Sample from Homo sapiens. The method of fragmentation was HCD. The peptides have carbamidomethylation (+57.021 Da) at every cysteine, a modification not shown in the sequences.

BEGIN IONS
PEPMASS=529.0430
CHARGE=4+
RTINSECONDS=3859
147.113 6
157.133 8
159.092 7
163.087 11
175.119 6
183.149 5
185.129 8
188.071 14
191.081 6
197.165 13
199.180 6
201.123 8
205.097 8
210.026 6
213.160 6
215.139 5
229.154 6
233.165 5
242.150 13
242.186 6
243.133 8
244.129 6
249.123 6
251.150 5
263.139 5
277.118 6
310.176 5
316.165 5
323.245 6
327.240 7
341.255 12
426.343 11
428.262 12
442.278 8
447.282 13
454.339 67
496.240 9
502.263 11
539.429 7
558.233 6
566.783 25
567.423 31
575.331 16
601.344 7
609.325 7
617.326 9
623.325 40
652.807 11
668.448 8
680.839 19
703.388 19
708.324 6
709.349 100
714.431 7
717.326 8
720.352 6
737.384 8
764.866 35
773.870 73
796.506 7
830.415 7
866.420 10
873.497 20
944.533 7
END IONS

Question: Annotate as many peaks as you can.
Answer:
617.326  y5
502.263  y8 2+ +RTE
566.783  y9 2+ +E
623.325  y10 2+ +L
680.839  y11 2+ +D
709.349  y12 2+ +G
773.870  y13 2+ +E
830.415  y14 2+ +I
242.186  b2 +KL
341.255  b3 +V
454.339  b4 +I
567.423  b5 +I
243.133  y2-H2O
764.866  y13-H2O 2+
323.245  b3-H2O
426.343  a4
539.429  a5
213.160  LV internal

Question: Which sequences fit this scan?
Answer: KLVIIEGDLERTEERAEL (very high)

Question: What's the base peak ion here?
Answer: The signal at m/z 709.349 is annotated y12 2+: the last 12 residues (GDLERTEERAEL), charge 2+.

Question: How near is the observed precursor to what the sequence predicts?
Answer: The theoretical value, m/z 529.0429, yields a relative error of +0.1 ppm.

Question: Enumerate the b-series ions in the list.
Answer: b2, b3, b4 and b5.